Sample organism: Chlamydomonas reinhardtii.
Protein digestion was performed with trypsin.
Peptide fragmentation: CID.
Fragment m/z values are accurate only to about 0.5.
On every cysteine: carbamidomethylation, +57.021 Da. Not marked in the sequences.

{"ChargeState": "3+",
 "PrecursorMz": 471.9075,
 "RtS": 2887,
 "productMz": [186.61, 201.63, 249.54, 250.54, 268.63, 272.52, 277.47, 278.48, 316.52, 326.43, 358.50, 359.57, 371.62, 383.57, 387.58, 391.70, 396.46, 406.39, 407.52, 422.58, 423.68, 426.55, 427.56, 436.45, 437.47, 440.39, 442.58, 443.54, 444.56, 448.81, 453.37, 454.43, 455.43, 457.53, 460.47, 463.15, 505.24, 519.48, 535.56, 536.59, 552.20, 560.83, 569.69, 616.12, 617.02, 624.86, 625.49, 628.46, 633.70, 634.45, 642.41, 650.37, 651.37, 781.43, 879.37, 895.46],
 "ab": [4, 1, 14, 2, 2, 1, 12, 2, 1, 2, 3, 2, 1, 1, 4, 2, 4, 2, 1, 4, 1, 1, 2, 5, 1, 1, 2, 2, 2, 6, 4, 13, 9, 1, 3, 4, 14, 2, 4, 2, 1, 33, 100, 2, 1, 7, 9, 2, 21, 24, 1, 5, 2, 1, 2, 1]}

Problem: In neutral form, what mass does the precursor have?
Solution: Applying (m/z − 1.00728) × 3 yields 1412.701 Da.

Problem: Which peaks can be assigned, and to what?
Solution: 422.58 [y3]; 535.56 [y4]; 505.24 [y8 2+]; 569.69 [y9 2+]; 277.47 [b2]; 406.39 [b3]; 249.54 [a2]; 423.68 [y3 M+1]; 536.59 [y4 M+1]

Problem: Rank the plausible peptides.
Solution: FEELNMDLFKK (99%)

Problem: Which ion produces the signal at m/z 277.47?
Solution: Assignment for m/z 277.47: b2, i.e. the first 2 residues (FE), charge 1+.

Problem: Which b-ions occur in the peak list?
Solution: b2 and b3.